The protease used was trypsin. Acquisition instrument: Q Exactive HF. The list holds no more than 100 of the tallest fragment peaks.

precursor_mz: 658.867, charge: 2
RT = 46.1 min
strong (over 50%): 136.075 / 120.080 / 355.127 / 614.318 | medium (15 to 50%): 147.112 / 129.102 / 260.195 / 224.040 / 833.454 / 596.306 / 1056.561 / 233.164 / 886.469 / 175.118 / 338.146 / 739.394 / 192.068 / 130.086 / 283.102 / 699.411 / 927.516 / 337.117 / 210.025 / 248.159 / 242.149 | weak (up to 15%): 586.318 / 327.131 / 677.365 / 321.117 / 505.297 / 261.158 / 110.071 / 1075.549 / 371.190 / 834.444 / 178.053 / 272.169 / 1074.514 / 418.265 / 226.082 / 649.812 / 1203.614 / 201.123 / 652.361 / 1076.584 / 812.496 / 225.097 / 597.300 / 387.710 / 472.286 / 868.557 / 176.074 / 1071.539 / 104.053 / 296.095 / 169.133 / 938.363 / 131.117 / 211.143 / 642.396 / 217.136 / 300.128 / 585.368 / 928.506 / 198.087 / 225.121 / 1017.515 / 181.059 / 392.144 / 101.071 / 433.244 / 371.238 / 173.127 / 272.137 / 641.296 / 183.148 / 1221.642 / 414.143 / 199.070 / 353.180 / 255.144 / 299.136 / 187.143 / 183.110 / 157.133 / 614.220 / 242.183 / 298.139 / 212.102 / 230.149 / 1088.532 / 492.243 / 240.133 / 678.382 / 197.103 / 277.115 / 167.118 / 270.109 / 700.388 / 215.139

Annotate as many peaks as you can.
y1 at 175.118, y2 at 272.169, y3 at 371.238, y4 at 472.286, y5 at 585.368, y6 at 699.411, y7 at 812.496, y8 at 927.516, y9 at 1056.561, b2 at 261.158, y2-NH3 at 255.144, a2 at 233.164, immonium F at 120.080

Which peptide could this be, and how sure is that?
IFEDINLTVPR
P(correct): 99%

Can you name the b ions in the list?
b2.

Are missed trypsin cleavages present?
Zero missed sites.

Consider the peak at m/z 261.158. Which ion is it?
That's b2 at m/z 261.158, in other words the first 2 residues (IF), charge 1+.